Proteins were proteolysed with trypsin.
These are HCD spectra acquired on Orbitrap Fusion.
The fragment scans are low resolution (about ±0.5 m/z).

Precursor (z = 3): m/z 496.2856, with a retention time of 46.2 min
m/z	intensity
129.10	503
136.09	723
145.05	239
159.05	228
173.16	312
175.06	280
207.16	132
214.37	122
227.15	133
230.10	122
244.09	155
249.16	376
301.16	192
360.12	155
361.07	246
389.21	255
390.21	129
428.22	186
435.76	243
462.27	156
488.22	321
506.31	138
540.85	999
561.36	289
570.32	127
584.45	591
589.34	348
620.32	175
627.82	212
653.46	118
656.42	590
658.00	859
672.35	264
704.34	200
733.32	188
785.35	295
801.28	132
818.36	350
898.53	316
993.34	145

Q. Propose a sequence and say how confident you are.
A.
  ATFSPIVTLEPRR, probability 99%

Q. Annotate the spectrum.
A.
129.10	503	unassigned
136.09	723	unassigned
145.05	239	a2
159.05	228	unassigned
173.16	312	b2
175.06	280	y1
207.16	132	unassigned
214.37	122	unassigned
227.15	133	unassigned
230.10	122	unassigned
244.09	155	unassigned
249.16	376	unassigned
301.16	192	unassigned
360.12	155	unassigned
361.07	246	y9^3
389.21	255	b4-H2O
390.21	129	unassigned
428.22	186	y3
435.76	243	y7^2
462.27	156	unassigned
488.22	321	unassigned
506.31	138	unassigned
540.85	999	y9^2
561.36	289	unassigned
570.32	127	unassigned
584.45	591	y10^2
589.34	348	unassigned
620.32	175	unassigned
627.82	212	unassigned
653.46	118	y5-NH3
656.42	590	unassigned
658.00	859	y11^2
672.35	264	unassigned
704.34	200	unassigned
733.32	188	unassigned
785.35	295	unassigned
801.28	132	unassigned
818.36	350	unassigned
898.53	316	unassigned
993.34	145	unassigned

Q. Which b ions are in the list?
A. b2.

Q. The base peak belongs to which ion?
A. m/z 540.85 is due to y9^2, that is, the last 9 residues (PIVTLEPRR), charge 2+.